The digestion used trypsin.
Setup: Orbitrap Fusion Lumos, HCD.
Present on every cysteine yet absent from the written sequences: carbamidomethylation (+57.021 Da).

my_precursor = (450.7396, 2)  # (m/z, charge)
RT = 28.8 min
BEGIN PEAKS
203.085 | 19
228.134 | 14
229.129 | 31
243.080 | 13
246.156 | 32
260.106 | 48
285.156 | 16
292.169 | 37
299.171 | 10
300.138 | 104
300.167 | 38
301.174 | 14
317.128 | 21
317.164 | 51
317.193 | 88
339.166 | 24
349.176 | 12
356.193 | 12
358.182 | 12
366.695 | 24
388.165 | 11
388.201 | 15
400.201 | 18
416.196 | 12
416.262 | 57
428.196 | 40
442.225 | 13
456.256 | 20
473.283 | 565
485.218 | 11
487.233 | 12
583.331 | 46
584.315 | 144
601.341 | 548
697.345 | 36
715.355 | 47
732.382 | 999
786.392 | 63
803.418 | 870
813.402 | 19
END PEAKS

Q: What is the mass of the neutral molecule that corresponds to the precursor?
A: Subtract 1.00728 from the m/z and multiply the result by 2: 899.465 Da.

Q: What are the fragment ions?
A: 246.16 y2 | 317.19 y3 | 416.26 y4 | 473.28 y5 | 601.34 y6 | 301.17 y6^2 | 732.38 y7 | 366.70 y7^2 | 803.42 y8 | 300.14 b3 | 428.20 b4 | 485.22 b5 | 229.13 y2-NH3 | 300.17 y3-NH3 | 456.26 y5-NH3 | 584.32 y6-NH3 | 715.36 y7-NH3 | 358.18 y7-NH3^2 | 786.39 y8-NH3 | 400.20 a4 | 442.23 prec-NH3^2 | 203.09 int. AM | 228.13 int. GVA | 260.11 int. MQ | 285.16 int. QGV | 299.17 int. GVAA | 317.13 int. MQG | 356.19 int. QGVA | 388.17 int. AMQG | 416.20 int. MQGV

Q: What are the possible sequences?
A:
1) PAMQGVAAR: 0.99

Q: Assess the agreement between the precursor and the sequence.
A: Calc. m/z 450.7396, error -0.1 ppm.

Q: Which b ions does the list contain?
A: b3, b4 and b5.

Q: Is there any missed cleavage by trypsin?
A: No, none.

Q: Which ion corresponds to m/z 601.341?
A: The ion at m/z 601.341 is y6, corresponding to the last 6 residues (QGVAAR), charge 1+.